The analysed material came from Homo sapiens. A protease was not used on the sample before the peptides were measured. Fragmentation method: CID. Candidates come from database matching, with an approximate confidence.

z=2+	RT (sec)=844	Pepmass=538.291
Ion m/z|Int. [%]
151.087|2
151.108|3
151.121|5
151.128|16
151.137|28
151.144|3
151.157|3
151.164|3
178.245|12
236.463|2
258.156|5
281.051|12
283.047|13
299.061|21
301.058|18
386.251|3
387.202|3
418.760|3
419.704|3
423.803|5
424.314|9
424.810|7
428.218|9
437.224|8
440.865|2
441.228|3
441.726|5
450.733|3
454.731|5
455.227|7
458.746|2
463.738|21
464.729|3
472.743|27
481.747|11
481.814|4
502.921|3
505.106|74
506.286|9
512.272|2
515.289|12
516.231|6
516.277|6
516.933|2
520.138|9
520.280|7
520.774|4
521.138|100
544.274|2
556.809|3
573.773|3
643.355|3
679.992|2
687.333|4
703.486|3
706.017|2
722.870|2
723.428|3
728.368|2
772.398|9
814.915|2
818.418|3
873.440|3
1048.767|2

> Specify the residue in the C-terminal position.
That is leucine or isoleucine (L/I).

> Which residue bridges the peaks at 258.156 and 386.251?
Observed difference: 128.095. Matching residue: lysine (K). Residue mass: 128.095.

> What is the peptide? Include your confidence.
* TRKEQETAL - very high, 99%

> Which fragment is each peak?
472.743: b8^2+
463.738: b8-H2O^2+
515.289: b4
772.398: b6
428.218: b7-H2O^2+
437.224: b7^2+
258.156: b2
643.355: b5
818.418: y7
386.251: b3
873.440: b7

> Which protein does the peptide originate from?
Integrator complex subunit 11 (INTS11, Q5TA45), residues 520 to 528.

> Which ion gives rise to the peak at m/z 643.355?
The m/z 643.355 peak is b5, meaning the first 5 residues (TRKEQ), charge 1+.

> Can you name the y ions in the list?
y7.

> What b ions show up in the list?
b2, b3, b4, b5, b6, b7 and b8.